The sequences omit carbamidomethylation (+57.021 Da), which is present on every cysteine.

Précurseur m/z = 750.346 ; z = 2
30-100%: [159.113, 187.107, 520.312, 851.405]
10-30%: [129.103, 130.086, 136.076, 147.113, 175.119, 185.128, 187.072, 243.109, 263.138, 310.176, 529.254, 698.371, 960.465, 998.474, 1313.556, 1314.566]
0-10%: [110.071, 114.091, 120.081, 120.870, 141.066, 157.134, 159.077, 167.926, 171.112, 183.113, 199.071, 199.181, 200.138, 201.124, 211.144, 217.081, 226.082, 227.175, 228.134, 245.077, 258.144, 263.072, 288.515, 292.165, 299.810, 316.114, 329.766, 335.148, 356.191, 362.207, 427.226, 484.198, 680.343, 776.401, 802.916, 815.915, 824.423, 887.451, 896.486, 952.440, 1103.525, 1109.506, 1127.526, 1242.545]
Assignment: SVADEFGNCPLYK, 0.99
Elemental formula: C66H98N16O22S; Calculated mass: 1498.6762 Da; Intensity explained: 62%; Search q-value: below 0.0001; Protein: Eukaryotic translation initiation factor 3 subunit L (TRIADDRAFT_63682, B3RPY6)
Fragment annotation:
- 159.113: a2
- 187.107: b2
- 520.312: y4
- 851.405: y7
- 147.113: y1
- 136.076: imm Y
- 129.103: y1-H2O
- 998.474: y8
- 187.072: internal-AD
- 130.086: y1-NH3
- 310.176: y2
- 258.144: b3
- 1127.526: y9
- 680.343: y5
- 245.077: internal-DE
- 120.081: imm F
- 211.144: internal-PL
- 316.114: internal-ADE
- 1109.506: y9-H2O
- 1242.545: y10
- 159.077: internal-AD-CO
- 171.112: internal-VA
- 217.081: internal-DE-CO
- 484.198: b5-H2O
- 292.165: y2-H2O

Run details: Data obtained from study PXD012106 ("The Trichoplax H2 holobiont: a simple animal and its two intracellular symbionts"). Sample: Trichoplax sp. H2. Sample conditions: material: whole animals. The digestion used trypsin. Peptides were fragmented with HCD and the spectra were recorded on Q Exactive.